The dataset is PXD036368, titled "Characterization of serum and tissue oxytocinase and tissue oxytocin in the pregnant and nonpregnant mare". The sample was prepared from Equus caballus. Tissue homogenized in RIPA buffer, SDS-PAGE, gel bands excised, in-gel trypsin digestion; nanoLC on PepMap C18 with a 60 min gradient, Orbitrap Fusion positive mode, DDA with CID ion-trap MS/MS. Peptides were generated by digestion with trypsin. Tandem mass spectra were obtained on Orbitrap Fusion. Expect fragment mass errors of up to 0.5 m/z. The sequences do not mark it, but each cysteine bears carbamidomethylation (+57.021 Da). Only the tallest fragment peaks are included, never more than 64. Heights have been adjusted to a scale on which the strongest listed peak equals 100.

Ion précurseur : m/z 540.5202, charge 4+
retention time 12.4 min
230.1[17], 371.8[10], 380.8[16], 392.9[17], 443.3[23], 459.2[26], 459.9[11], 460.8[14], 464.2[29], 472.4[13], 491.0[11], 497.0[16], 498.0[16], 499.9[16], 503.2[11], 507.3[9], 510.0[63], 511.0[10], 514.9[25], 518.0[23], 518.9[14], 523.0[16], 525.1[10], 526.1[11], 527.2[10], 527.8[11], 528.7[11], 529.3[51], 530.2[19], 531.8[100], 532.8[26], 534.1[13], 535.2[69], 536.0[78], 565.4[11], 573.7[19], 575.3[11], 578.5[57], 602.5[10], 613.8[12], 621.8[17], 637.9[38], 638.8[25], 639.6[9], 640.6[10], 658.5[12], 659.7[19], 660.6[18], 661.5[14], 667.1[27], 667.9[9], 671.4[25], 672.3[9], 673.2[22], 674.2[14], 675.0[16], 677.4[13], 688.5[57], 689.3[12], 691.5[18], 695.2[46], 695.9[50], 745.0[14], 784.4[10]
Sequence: AAEKEAALTQQEEEKAEQR
Confidence in the match: near certain, 99%
Chemical formula: C88H147N27O36
Calculated monoisotopic mass: 2158.0502 Da
Precursor mass error: +0.7 ppm
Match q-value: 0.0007
From protein: Spliceosome associated factor 3, U4/U6 recycling protein (SART3, F7C5Y4)
Residues: 584-602
Precursor neutral mass: 2158.052 Da
Residues whose order the peaks leave open: A1-E5, E12-K15, A16-R19
Explained peaks: 503.2 y4, 510.0 y8^2+, 573.7 y9^2+, 637.9 y10^2+, 688.5 y11^2+, 745.0 y12^2+, 529.3 b5, 671.4 b7, 784.4 b8, 392.9 b8^2+, 443.3 b9^2+, 507.3 b10^2+, 536.0 parent-H2O^4+, 530.2 b5 iso1, 672.3 b7 iso1